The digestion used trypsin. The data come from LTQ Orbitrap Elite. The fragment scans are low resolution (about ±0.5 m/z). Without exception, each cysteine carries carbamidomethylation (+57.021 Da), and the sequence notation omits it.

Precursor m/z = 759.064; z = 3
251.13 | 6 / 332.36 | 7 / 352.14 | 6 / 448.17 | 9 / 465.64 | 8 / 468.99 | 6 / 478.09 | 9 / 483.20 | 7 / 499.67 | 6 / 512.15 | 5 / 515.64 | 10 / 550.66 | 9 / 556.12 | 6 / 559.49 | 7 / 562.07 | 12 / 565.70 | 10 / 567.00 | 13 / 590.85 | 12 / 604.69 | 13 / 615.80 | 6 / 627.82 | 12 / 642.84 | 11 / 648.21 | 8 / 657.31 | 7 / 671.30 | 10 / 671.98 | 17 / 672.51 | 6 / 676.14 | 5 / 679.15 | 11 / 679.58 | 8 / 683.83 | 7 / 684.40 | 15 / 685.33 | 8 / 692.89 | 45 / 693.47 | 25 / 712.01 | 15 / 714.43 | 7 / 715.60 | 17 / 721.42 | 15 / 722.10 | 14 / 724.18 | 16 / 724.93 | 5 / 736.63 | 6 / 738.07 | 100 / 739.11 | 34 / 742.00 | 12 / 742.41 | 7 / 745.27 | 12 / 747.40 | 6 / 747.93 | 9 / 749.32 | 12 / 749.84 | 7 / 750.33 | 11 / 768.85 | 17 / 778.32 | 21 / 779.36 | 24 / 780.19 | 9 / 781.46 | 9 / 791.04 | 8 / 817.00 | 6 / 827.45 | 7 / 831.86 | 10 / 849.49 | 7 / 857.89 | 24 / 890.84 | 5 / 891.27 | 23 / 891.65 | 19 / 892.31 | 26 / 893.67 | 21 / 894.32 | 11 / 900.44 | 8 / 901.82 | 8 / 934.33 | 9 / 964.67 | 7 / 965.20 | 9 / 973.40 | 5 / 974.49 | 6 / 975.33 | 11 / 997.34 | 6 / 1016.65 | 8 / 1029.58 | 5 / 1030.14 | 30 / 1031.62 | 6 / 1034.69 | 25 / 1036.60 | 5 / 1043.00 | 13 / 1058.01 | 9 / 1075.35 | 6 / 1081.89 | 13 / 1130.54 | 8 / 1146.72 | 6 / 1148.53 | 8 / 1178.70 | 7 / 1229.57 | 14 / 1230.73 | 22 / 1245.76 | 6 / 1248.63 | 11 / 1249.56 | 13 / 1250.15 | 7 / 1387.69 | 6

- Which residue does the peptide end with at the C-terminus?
  K, that is, lysine.

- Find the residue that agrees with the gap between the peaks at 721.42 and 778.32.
  The peaks are 56.90 apart, matching glycine (G) with residue mass 57.02.

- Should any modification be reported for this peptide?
  Yes, the peptide is modified: oxidation on M17.

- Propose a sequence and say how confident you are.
  ISFVDRSEVLTHIGNEM[+15.9949]LAK
Confidence in the match: firm

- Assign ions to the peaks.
  478.09 -> y4, 721.42 -> y6, 778.32 -> y7, 891.65 -> y8, 671.30 -> y12++, 448.17 -> y12+++, 779.36 -> y14++, 857.89 -> y15++, 1081.89 -> y19++, 934.33 -> b8, 1146.72 -> b10, 692.89 -> b12++, 749.32 -> b13++

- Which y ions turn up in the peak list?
  y4, y6, y7, y8, y12, y14, y15 and y19.

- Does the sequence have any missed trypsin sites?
  1 (after R6).

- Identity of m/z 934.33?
  The peak at m/z 934.33 is assigned to b8, which represents the first 8 residues (ISFVDRSE), charge 1+.

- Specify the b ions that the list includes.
  b8, b10, b12 and b13.